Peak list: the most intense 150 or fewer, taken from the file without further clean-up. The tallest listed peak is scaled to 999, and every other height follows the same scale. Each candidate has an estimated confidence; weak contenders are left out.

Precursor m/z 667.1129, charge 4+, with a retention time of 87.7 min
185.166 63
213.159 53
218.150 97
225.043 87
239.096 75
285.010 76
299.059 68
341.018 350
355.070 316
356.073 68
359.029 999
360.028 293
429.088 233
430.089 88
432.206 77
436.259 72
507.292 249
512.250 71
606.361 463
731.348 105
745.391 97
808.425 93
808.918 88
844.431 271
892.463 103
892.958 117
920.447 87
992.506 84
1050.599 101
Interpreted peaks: y2 +AK (218.150); y4 +AF (436.259); y5 +A (507.292); y6 +V (606.361); y10 (1050.599); b3 +FFH (432.206); b6 +LAD (731.348); b7 +L (844.431); b14++ (808.425); b16++ +PA (892.463); b16++ M+1 (892.958)
Top candidate: FFHLADLFLSSSHLPAYLVAAFAK 90%
Elemental formula: C131H189N29O31
Error: +4.5 ppm
Matched intensity: 35%
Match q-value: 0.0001
Source protein: Nucleolar complex protein 4 homolog (NOC4L, Q9BVI4)
Stretches of unproven order: F1-H3, L4-D6, F8-L14, P15-A16, Y17-L18, A21-F22, A23-K24

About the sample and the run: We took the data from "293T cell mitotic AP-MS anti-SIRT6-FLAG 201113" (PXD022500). Sample from Homo sapiens. Experimental condition: strain: HEK293T; material: cells; treatment: paclitaxel (mitotic arrest); time: mitosis; medium: DMEM with 10% fetal bovine serum; extract: anti-FLAG immunoprecipitation, in-gel digest. Proteins were cut into peptides with trypsin. Spectra from Q Exactive HF, fragmentation method HCD.